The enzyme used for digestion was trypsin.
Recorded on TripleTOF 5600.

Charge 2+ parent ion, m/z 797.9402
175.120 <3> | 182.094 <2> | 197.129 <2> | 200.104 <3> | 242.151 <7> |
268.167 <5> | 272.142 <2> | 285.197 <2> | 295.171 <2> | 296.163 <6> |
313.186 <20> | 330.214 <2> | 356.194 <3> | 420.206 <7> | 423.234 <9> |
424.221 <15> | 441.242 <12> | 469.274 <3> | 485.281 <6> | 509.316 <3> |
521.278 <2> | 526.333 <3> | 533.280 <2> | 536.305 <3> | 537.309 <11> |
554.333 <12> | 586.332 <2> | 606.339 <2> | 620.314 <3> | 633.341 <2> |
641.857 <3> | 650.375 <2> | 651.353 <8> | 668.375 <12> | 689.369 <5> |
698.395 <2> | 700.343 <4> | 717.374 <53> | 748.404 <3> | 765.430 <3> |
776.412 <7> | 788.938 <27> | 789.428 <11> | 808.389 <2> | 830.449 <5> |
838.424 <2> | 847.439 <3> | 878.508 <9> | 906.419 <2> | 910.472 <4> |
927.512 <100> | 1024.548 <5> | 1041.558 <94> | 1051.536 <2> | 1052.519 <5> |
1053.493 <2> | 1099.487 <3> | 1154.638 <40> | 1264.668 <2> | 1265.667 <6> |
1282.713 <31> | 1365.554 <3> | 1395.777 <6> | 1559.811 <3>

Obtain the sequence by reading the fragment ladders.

Precursor (2+) at m/z 797.9402: neutral mass 1593.866 Da.

The y ladder begins at 19.018 (water plus a proton) and is read from the C-terminus:
y1 175.120: +156.102 = R
y3 420.206: +245.086 = tentatively M + N, order unknown
y4 533.280: +113.074 = L/I
y5 620.314: +87.034 = S
y6 717.374: +97.060 = P
y7 830.449: +113.075 = L/I
y8 927.512: +97.063 = P
y9 1041.558: +114.046 = N
y10 1154.638: +113.080 = L/I
y11 1282.713: +128.075 = Q
From the last y ion up to MH+: 312.16 = residues left unassigned

With a proton (1.007) as the starting point, the b ladder from the N-terminus reads:
b2 200.104: +199.097 = tentatively A + Q, order unknown
b3 313.186: +113.082 = L/I
b4 441.242: +128.056 = Q
b5 554.333: +113.091 = L/I
b6 668.375: +114.042 = N
b7 765.430: +97.055 = P
b8 878.508: +113.078 = L/I

From these steps alone: [199.097]LQLNPLPSL[245.086]R. Mass does not tell L from I, so L stands for either.

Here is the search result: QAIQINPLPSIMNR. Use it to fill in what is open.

The gap of 199.097 is QA, calculated 199.096.
The gap of 245.086 is MN, calculated 245.083.
The whole peptide comes to 1593.866 Da, against 1593.866 measured.

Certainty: 99%
Assigned peaks: 175.120 y1+ | 182.094 b2-H2O+ | 200.104 b2+ | 242.151 internal IQ | 272.142 y2-NH3+ | 285.197 a3+ | 295.171 b3-H2O+ | 296.163 b3-NH3+ | 313.186 b3+ | 356.194 internal QIN | 420.206 y3+ | 423.234 b4-H2O+ | 424.221 b4-NH3+ | 441.242 b4+ | 469.274 internal IQIN | 521.278 y9++ | 526.333 a5+ | 533.280 y4+ | 537.309 b5-NH3+ | 554.333 b5+ | 620.314 y5+ | 633.341 y11-NH3++ | 641.857 y11++ | 650.375 b6-H2O+ | 651.353 b6-NH3+ | 668.375 b6+ | 698.395 y12++ | 700.343 y6-NH3+ | 717.374 y6+ | 748.404 b7-NH3+ | 765.430 b7+ | 788.938 parent-H2O++ | 789.428 parent-NH3++ | 830.449 y7+ | 878.508 b8+ | 910.472 y8-NH3+ | 927.512 y8+ | 1024.548 y9-NH3+ | 1041.558 y9+ | 1154.638 y10+ | 1264.668 y11-H2O+ | 1265.667 y11-NH3+ | 1282.713 y11+ | 1395.777 y12+